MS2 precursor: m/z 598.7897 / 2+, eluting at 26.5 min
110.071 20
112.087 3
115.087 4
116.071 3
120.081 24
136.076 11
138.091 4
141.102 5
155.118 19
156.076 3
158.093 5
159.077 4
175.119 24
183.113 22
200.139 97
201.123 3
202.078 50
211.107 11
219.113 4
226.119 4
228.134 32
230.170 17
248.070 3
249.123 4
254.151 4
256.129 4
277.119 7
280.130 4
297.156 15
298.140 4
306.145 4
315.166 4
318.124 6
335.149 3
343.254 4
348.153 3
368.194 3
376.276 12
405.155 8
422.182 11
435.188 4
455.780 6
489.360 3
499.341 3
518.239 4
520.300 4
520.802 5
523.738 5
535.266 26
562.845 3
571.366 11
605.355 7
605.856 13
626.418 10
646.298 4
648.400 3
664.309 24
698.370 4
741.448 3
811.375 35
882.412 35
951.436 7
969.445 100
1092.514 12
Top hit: NLSAFELSC(cam)R (99%)
Modified residues: carbamidomethylation on C9 | Error: -0.6 ppm | Share of listed intensity explained: 68% | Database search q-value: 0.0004 | Neutral mass: 1195.565 Da | Stretches of unproven order: N1-L2
What each peak is: 175.12 y1; 335.15 y2; 422.18 y3; 535.27 y4; 664.31 y5; 811.38 y6; 882.41 y7; 969.45 y8; 228.13 b2; 315.17 b3; 158.09 y1-NH3; 318.12 y2-NH3; 405.16 y3-NH3; 518.24 y4-NH3; 646.30 y5-H2O; 951.44 y8-H2O; 211.11 b2-NH3; 297.16 b3-H2O; 298.14 b3-NH3; 368.19 b4-H2O; 200.14 a2; 159.08 internal SA; 183.11 internal LS-H2O; 201.12 internal LS; 219.11 internal AF; 248.07 internal SC(cam); 249.12 internal FE-CO; 277.12 internal FE; 306.15 internal SAF; 348.15 internal AFE; 435.19 internal SAFE; 112.09 imm(R-NH3); 120.08 imm(F)

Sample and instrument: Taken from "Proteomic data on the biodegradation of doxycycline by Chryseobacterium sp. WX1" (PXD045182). The biological material was derived from Chryseobacterium sp. P567. Recorded for this sample: strain: WX1; material: cells; time: 24 h; medium: doxycycline degradation medium. Peptides were produced with trypsin as the protease. The mass spectrometer used was Orbitrap Exploris 480, with HCD as the fragmentation method.